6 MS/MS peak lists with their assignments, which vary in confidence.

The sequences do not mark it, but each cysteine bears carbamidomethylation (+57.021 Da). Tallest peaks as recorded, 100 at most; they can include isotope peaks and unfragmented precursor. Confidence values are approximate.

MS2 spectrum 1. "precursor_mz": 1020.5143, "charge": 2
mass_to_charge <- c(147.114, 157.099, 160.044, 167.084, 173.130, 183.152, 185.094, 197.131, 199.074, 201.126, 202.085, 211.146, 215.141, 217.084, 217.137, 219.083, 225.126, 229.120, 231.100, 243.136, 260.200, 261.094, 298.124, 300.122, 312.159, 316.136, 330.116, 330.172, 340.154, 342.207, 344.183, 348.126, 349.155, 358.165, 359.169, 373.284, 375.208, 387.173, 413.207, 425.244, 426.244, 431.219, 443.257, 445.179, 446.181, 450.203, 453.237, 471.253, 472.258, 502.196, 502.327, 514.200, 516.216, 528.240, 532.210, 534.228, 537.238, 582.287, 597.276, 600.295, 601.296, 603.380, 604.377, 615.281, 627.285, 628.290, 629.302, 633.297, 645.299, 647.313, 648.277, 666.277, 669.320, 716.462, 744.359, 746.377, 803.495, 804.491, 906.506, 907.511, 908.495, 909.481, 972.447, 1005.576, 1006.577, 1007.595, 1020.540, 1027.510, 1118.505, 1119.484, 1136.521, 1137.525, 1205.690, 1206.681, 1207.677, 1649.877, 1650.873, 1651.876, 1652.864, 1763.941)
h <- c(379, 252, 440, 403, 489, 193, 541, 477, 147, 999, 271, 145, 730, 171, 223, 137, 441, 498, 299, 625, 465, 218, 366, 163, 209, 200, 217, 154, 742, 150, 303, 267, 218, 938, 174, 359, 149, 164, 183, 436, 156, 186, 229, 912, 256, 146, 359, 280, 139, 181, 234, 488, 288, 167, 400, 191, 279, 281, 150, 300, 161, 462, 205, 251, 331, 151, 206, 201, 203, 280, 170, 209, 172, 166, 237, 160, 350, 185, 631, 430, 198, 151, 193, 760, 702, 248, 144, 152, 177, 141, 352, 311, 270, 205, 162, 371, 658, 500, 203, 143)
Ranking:
1. (ac)-SIN(deam)IKNKFY(ph)GSYEILK | low, 45%
2. (ac)-SIN(deam)IKNKFYGS(ph)YEILK | low, 45%
3. (ac)-SIN(deam)IKNKFYGSY(ph)EILK | very low, 10%
Assigned peaks under the best match:
  147.114 y1
  215.141 a2
  225.126 b2-H2O
  243.136 b2
  260.200 y2
  330.172 a3
  340.154 b3-H2O
  342.207 internal IN(deam)I
  358.165 b3
  359.169 b3 M+1
  373.284 y3
  443.257 a4
  453.237 b4-H2O
  471.253 b4
  472.258 b4 M+1
  502.327 y4

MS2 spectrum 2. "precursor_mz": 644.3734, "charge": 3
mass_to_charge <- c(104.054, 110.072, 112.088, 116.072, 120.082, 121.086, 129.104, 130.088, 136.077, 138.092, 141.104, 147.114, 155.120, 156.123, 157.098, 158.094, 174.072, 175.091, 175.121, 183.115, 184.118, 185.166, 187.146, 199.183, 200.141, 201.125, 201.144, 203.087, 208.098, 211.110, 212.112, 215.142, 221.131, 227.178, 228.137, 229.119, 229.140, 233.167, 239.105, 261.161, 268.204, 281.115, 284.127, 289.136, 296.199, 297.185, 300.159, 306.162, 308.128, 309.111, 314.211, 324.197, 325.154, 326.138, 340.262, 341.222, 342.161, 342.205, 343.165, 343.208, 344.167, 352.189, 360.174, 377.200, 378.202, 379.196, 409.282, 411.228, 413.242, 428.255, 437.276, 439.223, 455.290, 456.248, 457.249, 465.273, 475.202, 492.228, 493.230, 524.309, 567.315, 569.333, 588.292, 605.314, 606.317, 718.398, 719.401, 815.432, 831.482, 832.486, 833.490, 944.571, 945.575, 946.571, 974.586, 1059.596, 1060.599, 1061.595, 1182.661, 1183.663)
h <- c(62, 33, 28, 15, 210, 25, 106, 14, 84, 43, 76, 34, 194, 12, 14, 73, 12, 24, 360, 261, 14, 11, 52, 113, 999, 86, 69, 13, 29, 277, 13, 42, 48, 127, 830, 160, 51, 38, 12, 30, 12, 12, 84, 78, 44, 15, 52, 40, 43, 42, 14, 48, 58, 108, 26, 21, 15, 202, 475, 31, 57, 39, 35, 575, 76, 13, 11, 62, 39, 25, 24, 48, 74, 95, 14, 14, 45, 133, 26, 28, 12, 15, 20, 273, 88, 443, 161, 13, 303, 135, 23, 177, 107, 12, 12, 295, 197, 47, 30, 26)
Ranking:
1. ISLISYYFLLIITN(deam)EK | high, 95%
Chemical formula: C94H147N17O26
Theoretical neutral mass: 1930.0703 Da
Matched intensity: 29%
Assigned peaks:
  120.082 immonium F
  121.086 immonium F M+1
  129.104 y1-H2O
  130.088 y1-NH3
  136.077 immonium Y
  147.114 y1
  183.115 b2-H2O
  184.118 b2-H2O M+1
  201.125 b2
  296.199 b3-H2O
  314.211 b3
  340.262 internal LLI
  409.282 b4-H2O
  475.202 y4-NH3
  492.228 y4
  493.230 y4 M+1
  588.292 y5-NH3
  605.314 y5
  606.317 y5 M+1
  718.398 y6
  719.401 y6 M+1
  831.482 y7
  832.486 y7 M+1
  833.490 y7 M+2
  944.571 y8
  945.575 y8 M+1
  946.571 y8 M+2

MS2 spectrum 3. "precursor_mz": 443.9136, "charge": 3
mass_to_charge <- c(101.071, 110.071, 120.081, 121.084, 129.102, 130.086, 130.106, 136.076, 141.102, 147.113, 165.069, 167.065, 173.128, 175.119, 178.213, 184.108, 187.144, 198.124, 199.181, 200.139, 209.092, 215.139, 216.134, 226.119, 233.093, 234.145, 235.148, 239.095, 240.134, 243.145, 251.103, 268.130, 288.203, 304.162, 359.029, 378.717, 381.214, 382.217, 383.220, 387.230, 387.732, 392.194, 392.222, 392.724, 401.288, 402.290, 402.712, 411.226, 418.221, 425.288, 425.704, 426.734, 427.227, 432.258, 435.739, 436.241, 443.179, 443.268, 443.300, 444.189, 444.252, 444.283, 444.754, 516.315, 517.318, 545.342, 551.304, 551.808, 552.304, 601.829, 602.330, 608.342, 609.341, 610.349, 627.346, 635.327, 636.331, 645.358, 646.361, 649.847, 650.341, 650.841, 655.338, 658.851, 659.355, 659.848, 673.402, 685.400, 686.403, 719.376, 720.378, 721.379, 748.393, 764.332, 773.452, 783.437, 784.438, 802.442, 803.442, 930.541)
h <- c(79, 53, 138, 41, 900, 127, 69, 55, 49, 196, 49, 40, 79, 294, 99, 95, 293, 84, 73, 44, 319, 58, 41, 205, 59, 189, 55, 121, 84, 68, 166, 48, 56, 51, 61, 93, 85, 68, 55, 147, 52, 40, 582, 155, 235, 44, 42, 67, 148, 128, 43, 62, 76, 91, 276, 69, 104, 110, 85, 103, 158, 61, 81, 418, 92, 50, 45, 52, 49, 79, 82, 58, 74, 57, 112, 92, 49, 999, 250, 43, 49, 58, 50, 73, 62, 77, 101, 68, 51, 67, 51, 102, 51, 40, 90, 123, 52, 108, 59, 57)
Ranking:
1. (ac)-RDLEKEDLLR isolated at M+1 | very high, 99%
Chemical formula: C56H97N17O20
Theoretical neutral mass: 1327.7096 Da
Matched intensity: 25%
Assigned peaks:
  175.119 y1
  288.203 y2
  378.717 y6-NH3++
  387.230 y6++
  387.732 y6++ M+1
  401.288 y3
  402.290 y3 M+1
  427.227 b3
  516.315 y4
  517.318 y4 M+1
  627.346 y5-H2O
  645.358 y5
  646.361 y5 M+1
  773.452 y6

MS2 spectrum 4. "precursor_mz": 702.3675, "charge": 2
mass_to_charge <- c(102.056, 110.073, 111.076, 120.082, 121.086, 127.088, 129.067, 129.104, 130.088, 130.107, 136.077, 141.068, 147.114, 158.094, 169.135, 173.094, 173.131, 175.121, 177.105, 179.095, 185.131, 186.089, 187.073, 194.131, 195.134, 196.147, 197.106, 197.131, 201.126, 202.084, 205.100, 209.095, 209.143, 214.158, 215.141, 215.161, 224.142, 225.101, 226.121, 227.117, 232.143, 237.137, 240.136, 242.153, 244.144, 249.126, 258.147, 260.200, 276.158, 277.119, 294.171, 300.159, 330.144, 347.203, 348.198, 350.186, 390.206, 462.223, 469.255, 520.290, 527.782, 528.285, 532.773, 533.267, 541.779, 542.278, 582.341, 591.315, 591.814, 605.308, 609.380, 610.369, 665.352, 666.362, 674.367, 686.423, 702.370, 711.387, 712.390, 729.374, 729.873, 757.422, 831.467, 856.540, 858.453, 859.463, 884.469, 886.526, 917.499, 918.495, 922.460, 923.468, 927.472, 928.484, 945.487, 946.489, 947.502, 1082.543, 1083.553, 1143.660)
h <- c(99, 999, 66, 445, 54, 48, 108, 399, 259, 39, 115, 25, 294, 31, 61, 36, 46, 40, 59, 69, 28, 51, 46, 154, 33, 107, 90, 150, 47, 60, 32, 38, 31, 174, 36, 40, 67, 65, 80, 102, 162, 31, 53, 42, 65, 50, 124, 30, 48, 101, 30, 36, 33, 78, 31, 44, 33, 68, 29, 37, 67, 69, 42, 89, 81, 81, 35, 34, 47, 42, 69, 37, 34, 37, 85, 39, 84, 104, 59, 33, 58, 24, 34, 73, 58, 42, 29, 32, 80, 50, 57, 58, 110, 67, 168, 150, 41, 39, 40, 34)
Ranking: unassigned

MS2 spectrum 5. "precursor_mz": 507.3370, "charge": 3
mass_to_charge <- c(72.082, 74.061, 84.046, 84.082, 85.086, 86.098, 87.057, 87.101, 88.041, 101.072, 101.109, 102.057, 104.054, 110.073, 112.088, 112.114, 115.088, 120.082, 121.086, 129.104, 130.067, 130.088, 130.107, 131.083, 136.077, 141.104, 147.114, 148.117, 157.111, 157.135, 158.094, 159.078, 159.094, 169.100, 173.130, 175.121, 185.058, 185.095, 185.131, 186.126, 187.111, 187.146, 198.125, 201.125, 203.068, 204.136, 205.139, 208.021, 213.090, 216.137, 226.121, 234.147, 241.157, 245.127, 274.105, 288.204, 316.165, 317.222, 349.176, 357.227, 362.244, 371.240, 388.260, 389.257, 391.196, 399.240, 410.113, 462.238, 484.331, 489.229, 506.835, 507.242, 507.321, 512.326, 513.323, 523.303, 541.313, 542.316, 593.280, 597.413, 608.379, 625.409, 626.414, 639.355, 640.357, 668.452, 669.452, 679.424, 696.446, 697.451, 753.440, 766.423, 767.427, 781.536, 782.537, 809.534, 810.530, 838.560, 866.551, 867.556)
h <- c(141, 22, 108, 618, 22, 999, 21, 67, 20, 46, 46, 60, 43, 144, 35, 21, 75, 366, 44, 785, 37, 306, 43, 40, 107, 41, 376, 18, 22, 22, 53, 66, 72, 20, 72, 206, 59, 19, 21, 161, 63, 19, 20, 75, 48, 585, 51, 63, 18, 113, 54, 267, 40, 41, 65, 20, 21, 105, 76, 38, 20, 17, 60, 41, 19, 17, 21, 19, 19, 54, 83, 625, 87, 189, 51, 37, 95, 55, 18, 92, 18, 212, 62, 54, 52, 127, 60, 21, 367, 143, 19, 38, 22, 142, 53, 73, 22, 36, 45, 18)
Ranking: not identified

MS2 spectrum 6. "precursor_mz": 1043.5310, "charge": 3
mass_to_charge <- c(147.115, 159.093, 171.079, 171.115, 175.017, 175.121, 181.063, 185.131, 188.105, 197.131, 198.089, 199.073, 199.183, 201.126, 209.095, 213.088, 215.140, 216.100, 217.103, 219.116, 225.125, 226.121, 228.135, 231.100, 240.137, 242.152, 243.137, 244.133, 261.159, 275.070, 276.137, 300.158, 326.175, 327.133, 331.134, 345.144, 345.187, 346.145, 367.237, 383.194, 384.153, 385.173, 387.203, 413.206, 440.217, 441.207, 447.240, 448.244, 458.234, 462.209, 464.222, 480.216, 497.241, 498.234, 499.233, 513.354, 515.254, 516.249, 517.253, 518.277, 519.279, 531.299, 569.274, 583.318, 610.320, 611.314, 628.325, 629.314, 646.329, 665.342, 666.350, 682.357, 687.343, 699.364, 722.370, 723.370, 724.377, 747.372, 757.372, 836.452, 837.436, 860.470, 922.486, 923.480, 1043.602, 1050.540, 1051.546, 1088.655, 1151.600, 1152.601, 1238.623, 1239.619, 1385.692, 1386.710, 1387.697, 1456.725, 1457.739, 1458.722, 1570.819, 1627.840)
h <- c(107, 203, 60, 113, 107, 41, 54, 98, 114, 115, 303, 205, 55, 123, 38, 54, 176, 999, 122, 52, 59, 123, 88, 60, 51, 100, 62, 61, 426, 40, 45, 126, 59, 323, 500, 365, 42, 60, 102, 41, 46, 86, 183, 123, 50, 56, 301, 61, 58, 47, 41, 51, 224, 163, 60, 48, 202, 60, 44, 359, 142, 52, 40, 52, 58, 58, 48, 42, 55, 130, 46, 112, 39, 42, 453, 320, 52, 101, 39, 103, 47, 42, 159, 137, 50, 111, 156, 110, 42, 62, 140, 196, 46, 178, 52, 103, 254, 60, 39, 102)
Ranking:
1. PN(deam)GNALNFSKNTELGIAFSTGASIGFAWNK isolated at M+1 | low, 60%
2. PN(deam)GNALN(deam)FSKNTELGIAFSTGASIGFAWNK | very low, 10%
3. PN(deam)GNALNFSKN(deam)TELGIAFSTGASIGFAWNK | very low, 10%
4. PN(deam)GN(deam)ALNFSKNTELGIAFSTGASIGFAWNK | very low, 5%
Assigned peaks under the best match:
  147.115 y1
  159.093 immonium W
  198.089 internal GAS-H2O
  213.088 b2
  216.100 internal GAS
  217.103 internal GAS M+1
  242.152 internal GIA
  244.133 y2-NH3
  261.159 y2
  276.137 internal GFA
  300.158 internal ELG
  327.133 internal NTE-H2O
  345.144 internal NTE
  346.145 internal NTE M+1
  384.153 b4
  447.240 y3
  448.244 y3 M+1
  458.234 internal NTEL
  518.277 y4
  519.279 y4 M+1
  611.314 y12-NH3++
  665.342 y5
  666.350 y5 M+1
  722.370 y6
  723.370 y6 M+1
  724.377 y6 M+2
  922.486 y8
  923.480 y8 M+1
  1050.540 y10
  1051.546 y10 M+1
  1151.600 y11
  1152.601 y11 M+1
  1238.623 y12
  1239.619 y12 M+1
  1385.692 y13
  1386.710 y13 M+1
  1387.697 y13 M+2
  1456.725 y14
  1457.739 y14 M+1
  1458.722 y14 M+2

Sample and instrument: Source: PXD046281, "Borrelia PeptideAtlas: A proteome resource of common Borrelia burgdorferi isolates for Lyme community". Taxonomy: Borreliella burgdorferi. Proteome resource for common Borrelia burgdorferi isolates, built from total proteome, secretome and membrane proteome datasets of laboratory and infective isolates grown under different conditions. These runs cover B31 in stationary phase, surface-biotinylated membrane proteome of B31-5A4, and a high pH fractionated total proteome of B31-5A4. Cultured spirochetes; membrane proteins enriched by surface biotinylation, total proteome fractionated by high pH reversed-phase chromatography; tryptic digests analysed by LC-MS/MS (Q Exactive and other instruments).